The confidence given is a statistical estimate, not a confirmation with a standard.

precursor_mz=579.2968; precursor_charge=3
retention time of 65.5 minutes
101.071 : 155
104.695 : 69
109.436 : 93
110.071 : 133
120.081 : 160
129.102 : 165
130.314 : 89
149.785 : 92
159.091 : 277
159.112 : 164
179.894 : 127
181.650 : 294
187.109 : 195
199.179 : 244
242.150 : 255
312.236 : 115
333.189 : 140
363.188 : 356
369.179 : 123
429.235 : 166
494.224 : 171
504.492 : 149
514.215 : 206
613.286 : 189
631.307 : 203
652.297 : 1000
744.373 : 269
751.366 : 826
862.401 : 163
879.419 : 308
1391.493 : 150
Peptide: VSEDSLLLQVSAMSEK
Assignment confidence: 90%
Modified residues: none | Bond coverage: 7 of 15 | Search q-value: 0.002 | Measured neutral mass: 1734.869 Da
Ions assigned:
- Q immonium, 101.07
- y1-H2O, 129.10
- a2, 159.11
- b2, 187.11
- internal LQ, 242.15
- y3, 363.19
- internal DSLL, 429.24
- y4, 494.22
- b6-H2O, 613.29
- y6, 652.30
- b7, 744.37
- y7, 751.37
- y8-NH3, 862.40
- y8, 879.42

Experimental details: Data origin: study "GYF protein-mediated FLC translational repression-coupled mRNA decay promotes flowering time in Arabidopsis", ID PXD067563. Taxon: Arabidopsis thaliana. GFP-Trap immunoprecipitation followed by mass spectrometry was used to identify proteins interacting with the GYF1 protein, which regulates FLC mRNA decay and translation and thereby flowering time in Arabidopsis. One-week-old gyf-1 seedlings complemented with pGYF1-GYF1-GFP were compared with wild-type seedlings lacking the GFP fusion, which served as a background control. The proteins underwent trypsin digestion. MS/MS on Orbitrap Eclipse, fragmentation by HCD.